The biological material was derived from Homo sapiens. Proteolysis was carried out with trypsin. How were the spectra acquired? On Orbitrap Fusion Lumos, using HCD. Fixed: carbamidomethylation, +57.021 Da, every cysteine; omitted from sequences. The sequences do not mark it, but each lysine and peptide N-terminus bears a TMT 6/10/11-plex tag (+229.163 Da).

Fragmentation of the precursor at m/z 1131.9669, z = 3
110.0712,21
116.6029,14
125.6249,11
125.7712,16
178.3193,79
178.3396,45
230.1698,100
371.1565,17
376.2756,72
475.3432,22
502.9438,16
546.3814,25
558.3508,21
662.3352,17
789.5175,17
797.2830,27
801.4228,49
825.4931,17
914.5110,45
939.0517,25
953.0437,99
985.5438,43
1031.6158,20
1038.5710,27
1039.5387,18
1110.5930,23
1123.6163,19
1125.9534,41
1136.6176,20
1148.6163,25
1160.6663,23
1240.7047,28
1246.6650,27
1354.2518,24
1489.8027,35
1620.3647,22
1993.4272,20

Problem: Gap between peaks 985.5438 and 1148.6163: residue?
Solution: The step is 163.0725; tyrosine (Y) has residue mass 163.0633 and matches it.

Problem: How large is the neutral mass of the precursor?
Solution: Take the m/z, subtract 1.00728, multiply what remains by 3, and you get 3392.879 Da.

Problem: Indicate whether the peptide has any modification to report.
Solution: Nope.

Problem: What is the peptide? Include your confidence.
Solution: SLQENIAYGLTQKPTMEEITAAAVK
ID confidence: firm, 99%

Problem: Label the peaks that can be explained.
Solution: 230.17 (tag ion), 953.04 (b13++), 376.28 (y1), 801.42 (b5), 914.51 (b6), 985.54 (b7), 1125.95 (parent-H2O+++), 1489.80 (y12), 1240.70 (y19++), 1246.67 (b18++), 546.38 (y3), 1148.62 (b8), 1354.25 (y21++), 1160.67 (y9), 475.34 (y2), 558.35 (b3), 1031.62 (y8), 789.52 (y6)

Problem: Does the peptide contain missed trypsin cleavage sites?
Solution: Zero.